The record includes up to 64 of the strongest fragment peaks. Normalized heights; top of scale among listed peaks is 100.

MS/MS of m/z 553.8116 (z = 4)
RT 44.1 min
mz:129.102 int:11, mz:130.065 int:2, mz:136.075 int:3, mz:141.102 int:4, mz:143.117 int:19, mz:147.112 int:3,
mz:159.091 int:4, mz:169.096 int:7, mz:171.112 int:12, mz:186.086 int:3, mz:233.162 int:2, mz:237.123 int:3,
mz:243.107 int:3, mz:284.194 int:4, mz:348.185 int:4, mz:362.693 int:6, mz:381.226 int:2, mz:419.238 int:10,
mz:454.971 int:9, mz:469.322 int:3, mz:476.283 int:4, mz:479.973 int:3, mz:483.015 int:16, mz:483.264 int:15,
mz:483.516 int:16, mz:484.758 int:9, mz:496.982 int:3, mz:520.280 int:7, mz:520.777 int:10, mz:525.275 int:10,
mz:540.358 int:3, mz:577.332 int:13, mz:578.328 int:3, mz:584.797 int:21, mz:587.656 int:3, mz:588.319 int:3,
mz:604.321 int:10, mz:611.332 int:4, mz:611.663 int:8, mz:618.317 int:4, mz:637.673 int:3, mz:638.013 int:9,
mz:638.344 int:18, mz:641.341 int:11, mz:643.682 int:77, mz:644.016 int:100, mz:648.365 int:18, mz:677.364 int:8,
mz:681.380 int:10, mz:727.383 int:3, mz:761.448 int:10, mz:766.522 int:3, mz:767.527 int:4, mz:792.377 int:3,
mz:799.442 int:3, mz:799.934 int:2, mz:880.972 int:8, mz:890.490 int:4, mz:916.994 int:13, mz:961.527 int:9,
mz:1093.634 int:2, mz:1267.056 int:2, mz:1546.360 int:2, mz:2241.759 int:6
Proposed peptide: GLIPAYHRVIMAELATKNSK, 0.98
Formula: C99H166N28O27S; Explained intensity: 62%; Bond coverage: 13 of 19; From protein: Nicotinamide/nicotinic acid mononucleotide adenylyltransferase 1 (NMNAT1, Q9HAN9); Location: 59-78; Organism: Homo sapiens; Measured neutral mass: 2211.217 Da; Order taken from the database: G1-L2, H7-M11, N18-S19
What each peak is: y1-H2O = 129.102, imm(Y) = 136.075, a2 = 143.117, y1 = 147.112, b2 = 171.112, b3 = 284.194, y3 = 348.185, y7++ = 381.226, y4 = 476.283, y17++++ = 483.015, y17++++ isotope = 483.264, y17++++ 2nd isotope = 483.516, y5 = 577.332, y15+++ = 587.656, y16+++ = 611.332, y16+++ isotope = 611.663, y17+++ = 643.682, y17+++ isotope = 644.016, y6 = 648.365, y18+++ = 681.380, y7 = 761.448, y14++ = 799.442, y15++ = 880.972, y8 = 890.490, y9 = 961.527

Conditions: Organism of origin: Homo sapiens. The proteins were cleaved with trypsin. Fragmentation method: HCD.